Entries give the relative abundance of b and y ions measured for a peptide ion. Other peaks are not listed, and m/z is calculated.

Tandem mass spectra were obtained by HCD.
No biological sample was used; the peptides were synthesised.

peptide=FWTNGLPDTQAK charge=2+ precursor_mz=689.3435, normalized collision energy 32
147.113 (0.13) "y1", 218.150 (0.23) "y2", 330.172 (0.04) "y6 2+", 334.155 (1.00) "b2", 346.208 (0.02) "y3", 435.203 (0.12) "b3",
447.256 (0.13) "y4", 549.246 (0.02) "b4", 562.283 (0.03) "y5", 606.267 (0.08) "b5", 659.336 (0.72) "y6", 719.351 (0.05) "b6",
772.420 (0.07) "y7", 829.441 (0.13) "y8", 943.484 (0.13) "y9", 1044.532 (0.36) "y10", 1230.611 (0.03) "y11", 1231.574 (0.07) "b11"

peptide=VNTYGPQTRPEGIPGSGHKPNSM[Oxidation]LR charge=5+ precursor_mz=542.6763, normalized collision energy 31
175.119 (0.09) "y1", 214.119 (0.25) "b2", 315.166 (0.11) "b3", 367.187 (0.07) "y6 2+", 400.536 (0.06) "y11 3+", 431.234 (0.06) "y7 2+",
432.887 (1.00) "y12 3+", 478.230 (0.04) "b4", 499.764 (0.03) "y8 2+", 522.270 (0.06) "y4", 535.251 (0.08) "b5", 571.790 (0.10) "y10 2+",
600.301 (0.36) "y11 2+", 632.304 (0.03) "b6", 636.313 (0.03) "y5", 648.828 (0.59) "y12 2+", 650.671 (0.04) "y18 3+", 650.818 (0.06) "b12 2+",
693.357 (0.10) "y19 3+", 725.708 (0.08) "y20 3+", 733.366 (0.26) "y6", 744.715 (0.34) "y21 3+", 799.069 (0.07) "y22 3+", 861.461 (0.03) "y7"

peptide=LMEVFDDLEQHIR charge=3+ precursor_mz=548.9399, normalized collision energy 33
175.119 (0.58) "y1", 245.132 (1.00) "b2", 288.203 (0.33) "y2", 374.174 (0.22) "b3", 425.262 (0.40) "y3", 455.741 (0.46) "y7 2+",
513.254 (0.57) "y8 2+", 553.320 (0.51) "y4", 586.788 (0.88) "y9 2+", 636.323 (0.52) "y10 2+", 682.363 (0.58) "y5", 700.844 (0.32) "y11 2+",
766.364 (0.32) "y12 2+", 795.447 (0.45) "y6", 910.474 (0.49) "y7", 1025.501 (0.82) "y8", 1172.569 (0.73) "y9"

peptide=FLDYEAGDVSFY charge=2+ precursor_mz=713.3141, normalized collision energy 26
182.081 (1.00) "y1", 329.150 (0.57) "y2", 376.187 (0.17) "b3", 416.182 (0.13) "y3", 668.293 (0.20) "b5", 739.330 (0.13) "b6",
758.336 (0.11) "y7", 911.378 (0.30) "b8", 1010.447 (0.21) "b9", 1097.479 (0.20) "b10"

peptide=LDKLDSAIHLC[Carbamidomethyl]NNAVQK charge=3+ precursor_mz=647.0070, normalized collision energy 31
147.113 (0.73) "y1", 229.118 (0.19) "b2", 275.171 (0.35) "y2", 357.213 (0.23) "b3", 374.240 (0.14) "y3", 470.297 (0.23) "b4",
497.272 (0.24) "b9 2+", 542.272 (0.42) "y9 2+", 585.324 (0.24) "b5", 633.829 (0.13) "b11 2+", 634.332 (0.13) "y11 2+", 673.363 (0.20) "y6",
677.848 (0.21) "y12 2+", 690.851 (0.09) "b12 2+", 735.362 (0.84) "y13 2+", 743.393 (0.10) "b7", 747.872 (0.29) "b13 2+", 783.391 (0.49) "b14 2+",
791.904 (1.00) "y14 2+", 832.925 (0.13) "b15 2+", 833.393 (0.80) "y7", 855.951 (0.26) "y15 2+", 856.477 (0.31) "b8", 913.465 (0.28) "y16 2+",
946.477 (0.41) "y8", 1083.536 (0.21) "y9"

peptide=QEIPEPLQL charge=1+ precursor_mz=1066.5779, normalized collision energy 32
258.108 (0.27) "b2", 260.160 (0.36) "y2", 371.193 (0.23) "b3", 373.245 (0.07) "y3", 468.245 (0.06) "b4", 470.297 (1.00) "y4",
597.288 (0.03) "b5", 599.340 (0.03) "y5", 694.341 (0.02) "b6", 696.393 (0.42) "y6", 807.425 (0.01) "b7", 809.477 (0.06) "y7",
935.483 (0.02) "b8"

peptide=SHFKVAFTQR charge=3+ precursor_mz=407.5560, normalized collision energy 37
175.119 (0.38) "y1", 202.616 (0.01) "y3 2+", 225.098 (1.00) "b2", 250.634 (0.01) "b4 2+", 300.169 (0.02) "b5 2+", 303.178 (0.20) "y2",
335.687 (0.01) "b6 2+", 372.167 (0.38) "b3", 404.225 (0.69) "y3", 425.251 (0.01) "y7 2+", 500.262 (0.05) "b4", 551.294 (0.51) "y4",
599.330 (0.02) "b5", 622.331 (0.53) "y5", 670.367 (0.01) "b6", 721.399 (0.25) "y6", 849.494 (0.02) "y7", 996.562 (0.01) "y8"

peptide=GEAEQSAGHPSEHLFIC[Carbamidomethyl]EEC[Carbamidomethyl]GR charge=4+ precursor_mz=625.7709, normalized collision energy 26
187.071 (0.33) "b2", 258.108 (0.08) "b3", 387.151 (0.02) "b4", 392.171 (0.03) "y3", 405.647 (0.03) "y6 2+", 462.189 (0.02) "y7 2+",
521.214 (0.06) "y4", 535.723 (0.01) "y8 2+", 545.241 (0.01) "y13 3+", 592.265 (0.01) "y9 2+", 609.935 (0.03) "y15 3+", 633.614 (0.05) "y16 3+",
650.256 (0.07) "y5", 660.795 (0.04) "y10 2+", 662.625 (0.20) "y17 3+", 705.311 (0.20) "y18 3+", 748.325 (0.25) "y19 3+", 772.004 (1.00) "y20 3+",
810.287 (0.19) "y6", 817.359 (0.27) "y13 2+", 885.888 (0.01) "y14 2+", 914.399 (0.07) "y15 2+", 923.371 (0.12) "y7", 949.917 (0.05) "y16 2+",
993.433 (0.12) "y17 2+", 1057.463 (0.04) "y18 2+", 1070.439 (0.13) "y8"

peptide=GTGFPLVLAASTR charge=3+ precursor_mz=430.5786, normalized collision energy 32
159.076 (0.17) "b2", 175.119 (0.22) "y1", 216.098 (0.02) "b3", 276.167 (0.03) "y2", 363.199 (0.32) "y3", 434.236 (0.76) "y4",
460.219 (0.06) "b5", 464.285 (0.05) "y9 2+", 505.273 (1.00) "y5", 573.303 (0.22) "b6", 618.357 (0.57) "y6", 672.372 (0.14) "b7",
717.425 (0.20) "y7", 785.456 (0.03) "b8", 830.509 (0.06) "y8", 927.562 (0.06) "y9"